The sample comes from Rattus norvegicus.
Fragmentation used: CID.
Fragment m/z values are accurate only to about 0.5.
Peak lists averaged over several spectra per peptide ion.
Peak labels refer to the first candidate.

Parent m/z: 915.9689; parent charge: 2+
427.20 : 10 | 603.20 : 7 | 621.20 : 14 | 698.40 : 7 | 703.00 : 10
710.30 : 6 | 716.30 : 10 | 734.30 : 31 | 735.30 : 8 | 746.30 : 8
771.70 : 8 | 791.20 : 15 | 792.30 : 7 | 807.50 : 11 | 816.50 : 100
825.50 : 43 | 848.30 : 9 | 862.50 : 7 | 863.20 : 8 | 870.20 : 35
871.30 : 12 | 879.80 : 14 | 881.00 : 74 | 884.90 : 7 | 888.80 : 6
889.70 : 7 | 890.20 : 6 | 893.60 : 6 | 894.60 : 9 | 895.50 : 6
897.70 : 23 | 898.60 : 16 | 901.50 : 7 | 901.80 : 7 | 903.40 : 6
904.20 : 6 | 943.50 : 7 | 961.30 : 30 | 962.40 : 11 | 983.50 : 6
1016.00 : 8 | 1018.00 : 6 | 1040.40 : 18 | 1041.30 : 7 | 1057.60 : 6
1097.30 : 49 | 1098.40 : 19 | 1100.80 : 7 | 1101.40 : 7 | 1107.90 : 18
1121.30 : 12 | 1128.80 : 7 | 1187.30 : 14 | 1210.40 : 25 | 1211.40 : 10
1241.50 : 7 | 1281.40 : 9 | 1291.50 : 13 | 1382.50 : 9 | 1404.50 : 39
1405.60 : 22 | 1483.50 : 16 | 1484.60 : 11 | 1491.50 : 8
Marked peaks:
* 603.20 = b6-H2O
* 621.20 = b6
* 710.30 = y7
* 716.30 = b7-H2O
* 734.30 = b7
* 735.30 = b7 13C
* 791.20 = b8
* 792.30 = b8 13C
* 848.30 = b9
* 870.20 = y8
* 871.30 = y8 13C
* 961.30 = b10
* 962.40 = b10 13C
* 1040.40 = y10
* 1041.30 = y10 13C
* 1097.30 = y11
* 1098.40 = y11 13C
* 1121.30 = b11
* 1210.40 = y12
* 1211.40 = y12 13C
* 1281.40 = y13
* 1291.50 = b13
* 1382.50 = y14
* 1404.50 = b14
* 1405.60 = b14 13C
* 1483.50 = y15
* 1484.60 = y15 13C
* 1491.50 = b15
Top hit: AYITTALGGLC[Carbamidomethyl]GLISSAY, 99%
Chemical formula: C82H131N19O26S; Share of listed intensity explained: 48%; Bond coverage: 12 of 17; Protein match: NADH dehydrogenase [ubiquinone] 1 alpha subcomplex subunit 11 (Ndufa11, Q80W89); Residues: 22-39; Residues whose order the peaks leave open: A1-I3, G12-L13, S16-Y18